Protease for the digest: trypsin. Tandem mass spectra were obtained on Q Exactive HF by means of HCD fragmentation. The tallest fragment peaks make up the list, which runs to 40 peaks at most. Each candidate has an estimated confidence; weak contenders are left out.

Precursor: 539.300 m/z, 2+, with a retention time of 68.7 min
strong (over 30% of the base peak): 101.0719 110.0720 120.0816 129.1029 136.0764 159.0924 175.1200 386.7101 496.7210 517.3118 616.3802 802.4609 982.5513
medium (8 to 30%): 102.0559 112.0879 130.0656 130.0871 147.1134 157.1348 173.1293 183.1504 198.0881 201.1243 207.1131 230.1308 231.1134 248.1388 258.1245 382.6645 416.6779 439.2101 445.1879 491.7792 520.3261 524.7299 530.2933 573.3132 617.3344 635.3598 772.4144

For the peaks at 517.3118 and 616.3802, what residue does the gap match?
Gap of 99.0684 observed, consistent with residue mass 99.0684 for valine (V).

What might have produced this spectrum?
QFWVTQLR, 99%

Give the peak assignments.
imm F 120.0816, y6 802.4609, y4 517.3118, y1 175.1200, imm W 159.0924, y5 616.3802, a1 101.0719, internal VT 201.1243, internal VT-CO 173.1293, prec-H2O(2+) 530.2933, b2-H2O 258.1245, a2 248.1388, b3-NH3 445.1879, imm R-NH3 112.0879

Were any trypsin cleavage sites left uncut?
No.

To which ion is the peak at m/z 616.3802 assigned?
m/z 616.3802 is labelled y5, which refers to the last 5 residues (VTQLR), charge 1+.

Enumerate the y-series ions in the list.
y1, y4, y5 and y6.